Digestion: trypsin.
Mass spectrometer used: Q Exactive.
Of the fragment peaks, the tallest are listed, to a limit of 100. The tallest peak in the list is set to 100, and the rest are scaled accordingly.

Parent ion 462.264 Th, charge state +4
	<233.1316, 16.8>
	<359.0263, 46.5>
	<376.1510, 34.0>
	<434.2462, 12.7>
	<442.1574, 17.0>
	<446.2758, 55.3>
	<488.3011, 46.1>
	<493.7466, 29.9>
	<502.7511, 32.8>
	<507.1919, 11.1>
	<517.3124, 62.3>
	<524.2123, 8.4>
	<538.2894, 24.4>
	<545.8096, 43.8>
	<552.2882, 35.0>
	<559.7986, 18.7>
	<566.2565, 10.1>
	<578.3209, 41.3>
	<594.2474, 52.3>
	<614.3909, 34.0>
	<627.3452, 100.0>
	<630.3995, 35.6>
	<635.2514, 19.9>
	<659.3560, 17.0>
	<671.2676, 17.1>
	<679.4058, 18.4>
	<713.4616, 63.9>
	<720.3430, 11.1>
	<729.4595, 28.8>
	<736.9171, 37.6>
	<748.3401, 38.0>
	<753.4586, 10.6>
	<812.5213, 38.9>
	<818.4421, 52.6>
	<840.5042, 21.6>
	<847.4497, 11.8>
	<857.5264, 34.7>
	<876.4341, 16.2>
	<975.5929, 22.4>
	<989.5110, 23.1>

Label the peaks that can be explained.
y4 at 446.2758, y5 at 517.3124, y6 at 630.3995, y7 at 729.4595, y8 at 857.5264, y12++ at 679.4058, y13++ at 736.9171, y14++ at 818.4421, y15+++ at 578.3209, b6 at 748.3401, b8 at 989.5110, y8-NH3 at 840.5042, a6 at 720.3430, internal PYD at 376.1510, internal PYDM at 507.1919, internal PYDMQ at 635.2514

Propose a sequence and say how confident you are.
IPYDMQLKQVLANGKK
Confidence: 99%

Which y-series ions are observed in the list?
y4, y5, y6, y7, y8, y12, y13, y14 and y15.